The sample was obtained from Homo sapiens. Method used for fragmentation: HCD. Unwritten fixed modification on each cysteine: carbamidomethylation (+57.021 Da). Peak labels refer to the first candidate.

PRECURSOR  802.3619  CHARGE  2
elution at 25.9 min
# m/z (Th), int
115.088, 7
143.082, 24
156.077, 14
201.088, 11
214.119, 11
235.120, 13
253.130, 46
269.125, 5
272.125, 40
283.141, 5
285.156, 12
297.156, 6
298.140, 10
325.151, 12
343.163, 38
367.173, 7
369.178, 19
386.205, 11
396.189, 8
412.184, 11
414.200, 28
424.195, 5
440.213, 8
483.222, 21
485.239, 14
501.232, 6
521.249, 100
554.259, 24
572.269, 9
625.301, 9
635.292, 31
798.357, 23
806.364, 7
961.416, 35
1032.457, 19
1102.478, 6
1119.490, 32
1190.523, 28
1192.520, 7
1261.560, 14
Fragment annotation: 156.08 (y1+ +H); 253.13 (y2+ +P); 367.17 (y3+ +N); 424.20 (y4+ +G); 521.25 (y5+ +P); 635.29 (y6+ +N); 798.36 (y7+ +Y); 961.42 (y8+ +Y); 1032.46 (y9+ +A); 1119.49 (y10+ +S); 1190.52 (y11+ +A); 1261.56 (y12+ +A); 143.08 (b2+ +AA); 272.13 (b3+ +E); 343.16 (b4+ +A); 414.20 (b5+ +A); 485.24 (b6+ +A); 572.27 (b7+ +S); 806.36 (b9+ +AY); 235.12 (y2-H2O+); 325.15 (b4-H2O+); 396.19 (b5-H2O+); 554.26 (b7-H2O+); 625.30 (b8-H2O+); 115.09 (a2+); 386.21 (a5+); 201.09 (int. AE); 214.12 (int. AAA); 269.13 (int. NPG)
Interpretation: AAEAAASAYYNPGNPH
Confidence: 0.99
Next best: n/a
Monoisotopic mass: 1602.7063 Da | Mass error: +1.8 ppm | Cleavages seen: 14 of 15 | From protein: WW domain-binding protein 2 (WBP2, Q969T9) | Protein positions: 223-238 | Neutral mass: 1602.709 Da